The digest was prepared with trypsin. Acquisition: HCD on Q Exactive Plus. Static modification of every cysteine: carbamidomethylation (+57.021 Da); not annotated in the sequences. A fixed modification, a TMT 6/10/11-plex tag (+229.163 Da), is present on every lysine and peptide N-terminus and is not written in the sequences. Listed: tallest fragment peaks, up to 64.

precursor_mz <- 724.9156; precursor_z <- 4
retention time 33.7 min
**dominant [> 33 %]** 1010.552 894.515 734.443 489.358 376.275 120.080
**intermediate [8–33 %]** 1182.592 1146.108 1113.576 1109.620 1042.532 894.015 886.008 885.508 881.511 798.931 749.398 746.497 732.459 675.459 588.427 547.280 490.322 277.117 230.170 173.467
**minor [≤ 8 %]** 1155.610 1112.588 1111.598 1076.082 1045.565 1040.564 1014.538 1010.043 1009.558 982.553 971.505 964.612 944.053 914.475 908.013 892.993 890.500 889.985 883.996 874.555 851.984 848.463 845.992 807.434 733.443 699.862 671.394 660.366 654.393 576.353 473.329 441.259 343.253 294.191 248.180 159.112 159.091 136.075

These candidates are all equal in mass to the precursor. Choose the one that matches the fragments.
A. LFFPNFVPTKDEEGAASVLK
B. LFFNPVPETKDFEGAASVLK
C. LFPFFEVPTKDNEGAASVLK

Choice C, LFPFFEVPTKDNEGAASVLK.

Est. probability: 99%
Fragment matches: 894.515 [y13(2+)]; 489.358 [y2]; 1010.552 [b6]; 734.443 [b4]; 376.275 [y1]; 120.080 [imm F]; 881.511 [b5]; 675.459 [y4]; 490.322 [b2]; 1109.620 [b7]; 1146.108 [b17-H2O(2+)]; 588.427 [y3]; 746.497 [y5]; 230.170 [intact tag]; 886.008 [y13-NH3(2+)]; 277.117 [internal FE]; 885.508 [y13-H2O(2+)]; 1076.082 [b15(2+)]; 343.253 [b1]; 874.555 [y7]; 890.500 [b11(2+)]; 914.475 [internal PTKDNE]; 671.394 [internal PTKD]; 1040.564 [b14(2+)]; 1111.598 [b16(2+)]; 982.553 [a6]; 845.992 [y12(2+)]; 944.053 [y14(2+)]